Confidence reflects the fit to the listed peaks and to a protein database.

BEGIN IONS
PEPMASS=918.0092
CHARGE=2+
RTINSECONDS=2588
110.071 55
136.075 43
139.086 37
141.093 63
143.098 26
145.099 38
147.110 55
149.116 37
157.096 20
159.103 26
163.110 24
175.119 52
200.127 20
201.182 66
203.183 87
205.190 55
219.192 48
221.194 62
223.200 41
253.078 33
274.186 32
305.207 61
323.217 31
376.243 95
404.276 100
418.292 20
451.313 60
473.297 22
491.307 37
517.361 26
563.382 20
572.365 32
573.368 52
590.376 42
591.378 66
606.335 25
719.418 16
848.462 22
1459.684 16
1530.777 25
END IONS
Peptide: [iTRAQ8plex]-ATEIEFAGNFK[iTRAQ8plex]
Probability correct: 0.75
Alternatives: nothing close
Fragment ions: 376.243 b1; 451.313 y1; 606.335 b3; 719.418 b4; 848.462 b5

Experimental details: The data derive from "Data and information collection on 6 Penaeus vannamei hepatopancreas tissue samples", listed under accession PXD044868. Source organism: Penaeus vannamei. Sample conditions: material: hepatopancreas; treatment: white spot syndrome virus infection; time: 12 h post infection. Digestion enzyme: trypsin. The instrument in this experiment was Q Exactive HF.